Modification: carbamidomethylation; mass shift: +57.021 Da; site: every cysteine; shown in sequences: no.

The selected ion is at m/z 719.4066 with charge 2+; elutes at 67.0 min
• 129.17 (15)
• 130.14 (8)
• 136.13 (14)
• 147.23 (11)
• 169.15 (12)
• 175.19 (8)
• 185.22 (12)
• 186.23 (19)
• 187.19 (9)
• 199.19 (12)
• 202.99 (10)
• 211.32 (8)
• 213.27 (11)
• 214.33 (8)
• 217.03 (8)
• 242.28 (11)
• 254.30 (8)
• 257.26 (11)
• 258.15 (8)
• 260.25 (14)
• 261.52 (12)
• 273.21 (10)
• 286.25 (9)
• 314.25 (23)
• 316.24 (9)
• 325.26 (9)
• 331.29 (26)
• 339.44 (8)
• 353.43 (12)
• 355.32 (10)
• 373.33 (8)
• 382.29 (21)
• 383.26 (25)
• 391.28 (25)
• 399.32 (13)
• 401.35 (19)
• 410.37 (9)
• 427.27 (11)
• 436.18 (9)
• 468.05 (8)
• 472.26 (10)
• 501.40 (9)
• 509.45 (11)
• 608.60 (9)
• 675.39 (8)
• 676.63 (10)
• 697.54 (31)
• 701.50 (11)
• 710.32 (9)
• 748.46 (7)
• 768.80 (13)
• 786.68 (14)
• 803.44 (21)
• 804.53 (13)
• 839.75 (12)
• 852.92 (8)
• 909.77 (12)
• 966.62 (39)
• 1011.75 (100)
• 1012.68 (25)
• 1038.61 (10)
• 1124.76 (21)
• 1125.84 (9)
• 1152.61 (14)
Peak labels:
147.23  y_1 +K
260.25  y_2 +L
331.29  y_3 +A
501.40  y_5 +GI
697.54  y_7 +PV
839.75  y_9 +AA
1011.75  y_11 +GD
1124.76  y_12 +I
129.17  b_2 +GA
186.23  b_3 +G
314.25  b_4 +Q
427.27  b_5 +I
242.28  y_2-H2O
410.37  b_5-NH3
286.25  a_4
399.32  a_5
966.62  a_12
1012.68  y_11 M+1
1125.84  y_12 M+1
What it could be:
1) GAGQIGDAAPVGIALK (confidence 0.99)
Elemental formula: C63H108N18O20
Calculated monoisotopic mass: 1436.7987 Da
Backbone bonds with an ion: 10 of 15
Source protein: Amino acid ABC transporter, periplasmic amino acid-binding protein (DR_0564, Q9RWV1)
Residues: 208-223
Stretches of unproven order: G1-A2, G6-D7, P10-V11, G12-I13

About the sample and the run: Proteins were proteolysed with trypsin. Fragmentation = HCD. Low-resolution MS/MS; allow 0.5 m/z on fragment masses.